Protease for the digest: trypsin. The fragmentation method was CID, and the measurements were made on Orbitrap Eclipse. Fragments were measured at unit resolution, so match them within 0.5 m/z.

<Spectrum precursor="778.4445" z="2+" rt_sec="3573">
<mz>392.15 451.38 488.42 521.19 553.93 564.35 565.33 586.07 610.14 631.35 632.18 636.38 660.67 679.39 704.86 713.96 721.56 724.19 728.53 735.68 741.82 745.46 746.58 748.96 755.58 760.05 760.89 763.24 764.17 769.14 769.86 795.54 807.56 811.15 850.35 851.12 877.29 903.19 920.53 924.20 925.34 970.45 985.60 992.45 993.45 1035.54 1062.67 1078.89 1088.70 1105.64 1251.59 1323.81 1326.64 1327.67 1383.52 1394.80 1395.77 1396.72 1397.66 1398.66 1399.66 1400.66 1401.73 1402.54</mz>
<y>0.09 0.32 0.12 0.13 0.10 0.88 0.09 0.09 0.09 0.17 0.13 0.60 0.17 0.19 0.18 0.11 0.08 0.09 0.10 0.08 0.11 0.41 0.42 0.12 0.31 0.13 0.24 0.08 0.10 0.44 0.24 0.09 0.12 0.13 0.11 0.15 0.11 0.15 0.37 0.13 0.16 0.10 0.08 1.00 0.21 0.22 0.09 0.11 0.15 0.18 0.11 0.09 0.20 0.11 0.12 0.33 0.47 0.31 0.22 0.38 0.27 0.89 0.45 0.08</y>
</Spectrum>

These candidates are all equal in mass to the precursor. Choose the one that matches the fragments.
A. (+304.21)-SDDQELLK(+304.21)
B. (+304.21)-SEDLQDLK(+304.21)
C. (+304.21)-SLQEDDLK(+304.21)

Final answer: B, (+304.21)-SEDLQDLK(+304.21).

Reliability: 99%
Ions assigned:
992.45	b6
564.35	y2
636.38	b3
769.14	prec-H2O^2+
920.53	y5
451.38	y1
1035.54	y6
993.45	b6 M+1
679.39	y3
1105.64	b7
521.19	b2
807.56	y4
877.29	b5
565.33	y2 M+1
392.15	b1